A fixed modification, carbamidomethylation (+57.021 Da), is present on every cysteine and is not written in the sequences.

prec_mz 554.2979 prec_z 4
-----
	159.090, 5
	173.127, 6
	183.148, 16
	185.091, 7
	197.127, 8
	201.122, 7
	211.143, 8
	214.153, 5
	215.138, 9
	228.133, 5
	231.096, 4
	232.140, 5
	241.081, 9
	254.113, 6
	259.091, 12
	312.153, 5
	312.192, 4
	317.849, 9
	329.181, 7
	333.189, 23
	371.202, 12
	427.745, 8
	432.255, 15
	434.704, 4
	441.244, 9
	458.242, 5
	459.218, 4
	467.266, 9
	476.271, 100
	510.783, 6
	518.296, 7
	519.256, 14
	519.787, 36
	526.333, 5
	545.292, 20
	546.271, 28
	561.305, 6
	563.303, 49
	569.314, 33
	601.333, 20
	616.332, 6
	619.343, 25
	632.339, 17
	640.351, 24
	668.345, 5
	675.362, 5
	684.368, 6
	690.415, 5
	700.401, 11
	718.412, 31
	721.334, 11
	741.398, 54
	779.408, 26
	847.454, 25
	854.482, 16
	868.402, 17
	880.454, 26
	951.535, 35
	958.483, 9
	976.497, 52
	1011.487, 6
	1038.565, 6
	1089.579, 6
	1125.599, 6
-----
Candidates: {"KLFETVEELSSPLTAHVTGR": "almost certain"}
Mods: none | Chemical formula: C98H160N26O32 | Error: -3.0 ppm | Explained intensity: 80% | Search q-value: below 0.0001 | From protein: Retinoid isomerohydrolase (RPE65, Q16518) | Residues: 14-33 | Protein's organism: Homo sapiens | Observed mass: 2213.162 Da | Stretches of unproven order: K1-E4, G19-R20
Assigned peaks: [(232.140, "y2 +GR"), (333.189, "y3 +T"), (432.255, "y4 +V"), (569.314, "y5 +H"), (640.351, "y6 +A"), (741.398, "y7 +T"), (371.202, "y7++"), (854.482, "y8 +L"), (427.745, "y8++"), (951.535, "y9 +P"), (476.271, "y9++"), (317.849, "y9+++"), (1038.565, "y10 +S"), (519.787, "y10++"), (1125.599, "y11 +S"), (563.303, "y11++"), (684.368, "y13++ +EL"), (518.296, "b4"), (619.343, "b5 +T"), (718.412, "b6 +V"), (847.454, "b7 +E"), (976.497, "b8 +E"), (1089.579, "b9 +L"), (545.292, "b9++"), (467.266, "y9-H2O++"), (510.783, "y10-H2O++"), (675.362, "y13-H2O++"), (601.333, "b5-H2O"), (700.401, "b6-H2O"), (958.483, "b8-H2O"), (779.408, "b14-NH3++"), (690.415, "a6"), (173.127, "internal-TV-CO"), (183.148, "internal-PL-CO"), (185.091, "internal-SP"), (197.127, "internal-LT-H2O"), (201.122, "internal-TV"), (211.143, "internal-PL"), (215.138, "internal-LT"), (231.096, "internal-ET"), (241.081, "internal-EE-H2O"), (259.091, "internal-EE"), (312.192, "internal-PLT")]

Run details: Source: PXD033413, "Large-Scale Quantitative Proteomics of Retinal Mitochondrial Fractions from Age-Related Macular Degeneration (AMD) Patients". The sample was taken from Homo sapiens. Sample details: material: retinal pigment epithelium, organelle-enriched fraction; clinical group: early AMD (Minnesota Grading System stage 2). Digestion was done with trypsin. Tandem mass spectra were obtained on Orbitrap Fusion Lumos.